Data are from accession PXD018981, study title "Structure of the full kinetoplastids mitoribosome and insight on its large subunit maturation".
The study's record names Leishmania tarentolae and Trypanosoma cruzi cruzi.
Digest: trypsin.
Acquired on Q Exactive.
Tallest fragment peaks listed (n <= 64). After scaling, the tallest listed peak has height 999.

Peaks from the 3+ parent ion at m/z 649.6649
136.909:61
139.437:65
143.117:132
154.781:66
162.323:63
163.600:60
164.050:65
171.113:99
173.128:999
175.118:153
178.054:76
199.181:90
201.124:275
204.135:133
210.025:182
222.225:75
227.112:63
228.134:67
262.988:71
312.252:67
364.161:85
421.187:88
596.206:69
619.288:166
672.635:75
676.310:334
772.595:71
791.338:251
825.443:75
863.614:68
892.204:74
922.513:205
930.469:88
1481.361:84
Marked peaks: y2 +GK at 204.135, y3 +C[Carbamidomethyl] at 364.161, y4 +G at 421.187, y6 +PT at 619.288, y7 +G at 676.310, y8 +D at 791.338, b2 +SL at 201.124, b9 at 930.469, a2 at 173.128
Suggested sequence: SLTNGRPGFIIDGPTGC[Carbamidomethyl]GK
Confidence: high
Other possibilities: none in contention
Mods: carbamidomethylation on C17 | Elemental formula: C83H135N25O27S | Mass error: +2.5 ppm | Protein match: Small ribosomal subunit protein mS29 (LtaPh_1200400, A0A640KGW8) | Species: Leishmania tarentolae | Precursor neutral mass: 1945.973 Da